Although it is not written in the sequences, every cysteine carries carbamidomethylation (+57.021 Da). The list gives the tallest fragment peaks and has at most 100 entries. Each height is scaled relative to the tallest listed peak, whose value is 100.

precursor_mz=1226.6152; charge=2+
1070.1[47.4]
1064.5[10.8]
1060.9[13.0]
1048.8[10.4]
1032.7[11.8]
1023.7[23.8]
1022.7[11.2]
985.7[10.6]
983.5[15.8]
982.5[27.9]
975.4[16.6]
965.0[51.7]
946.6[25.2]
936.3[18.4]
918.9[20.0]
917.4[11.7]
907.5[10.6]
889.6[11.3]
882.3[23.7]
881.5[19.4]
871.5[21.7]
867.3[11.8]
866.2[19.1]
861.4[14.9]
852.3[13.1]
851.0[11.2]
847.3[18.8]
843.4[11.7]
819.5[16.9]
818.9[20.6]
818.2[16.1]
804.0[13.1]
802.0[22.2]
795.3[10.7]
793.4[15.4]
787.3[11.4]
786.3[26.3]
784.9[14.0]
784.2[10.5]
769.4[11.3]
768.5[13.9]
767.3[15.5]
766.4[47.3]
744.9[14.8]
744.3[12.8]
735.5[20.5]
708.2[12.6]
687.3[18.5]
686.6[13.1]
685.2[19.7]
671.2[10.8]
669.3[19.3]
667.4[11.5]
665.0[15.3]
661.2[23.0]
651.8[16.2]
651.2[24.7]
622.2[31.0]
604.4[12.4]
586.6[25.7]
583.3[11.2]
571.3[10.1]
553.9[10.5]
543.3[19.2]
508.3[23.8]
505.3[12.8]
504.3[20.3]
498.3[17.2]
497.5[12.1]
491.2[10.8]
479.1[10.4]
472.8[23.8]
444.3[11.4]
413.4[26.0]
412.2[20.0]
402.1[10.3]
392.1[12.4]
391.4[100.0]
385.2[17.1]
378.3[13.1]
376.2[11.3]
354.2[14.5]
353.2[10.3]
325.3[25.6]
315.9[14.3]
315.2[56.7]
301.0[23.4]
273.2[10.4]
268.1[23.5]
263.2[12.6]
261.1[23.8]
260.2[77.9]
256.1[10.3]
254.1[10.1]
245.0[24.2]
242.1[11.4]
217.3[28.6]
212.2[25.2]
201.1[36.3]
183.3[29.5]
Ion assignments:
| m/z | ion |
|---|---|
| 260.2 | y2+ +LK |
| 391.4 | y3+ +M |
| 504.3 | y4+ +I |
| 651.2 | y5+ +F |
| 766.4 | y6+ +D |
| 881.5 | y7+ +N[Deamidated] |
| 982.5 | y8+ +T |
| 201.1 | b2+ +SI |
| 315.2 | b3+ +N |
| 412.2 | b4+ +P |
| 786.3 | b8+ |
| 1022.7 | b10+ +VH |
| 242.1 | y2-H2O+ |
| 508.3 | b5-NH3+ |
| 622.2 | b7-NH3+ or b12++ |
| 767.3 | y6+ isotope |
| 787.3 | b8+ isotope |
| 983.5 | y8+ isotope |
Proposed peptide: SINPLGGFVHYGEVTN[Deamidated]DFIMLK
Confidence in the match: 0.85
Modifications: deamidation on N16
Precursor mass error: +0.6 ppm
Matched intensity: 30%
Backbone bonds with an ion: 12 of 21
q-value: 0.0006
Neutral mass: 2451.216 Da

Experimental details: The biological material was derived from Mus musculus. Sample conditions: material: oncogene-expressing (E1A, HRas G12V) mouse embryonic fibroblasts; genotype: Rnf144b knockdown (shRNA); medium: DMEM with 10% FBS. Proteolysis was carried out with trypsin. The mass spectrometer used was Orbitrap Eclipse, with HCD as the fragmentation method. Expect fragment mass errors of up to 0.5 m/z.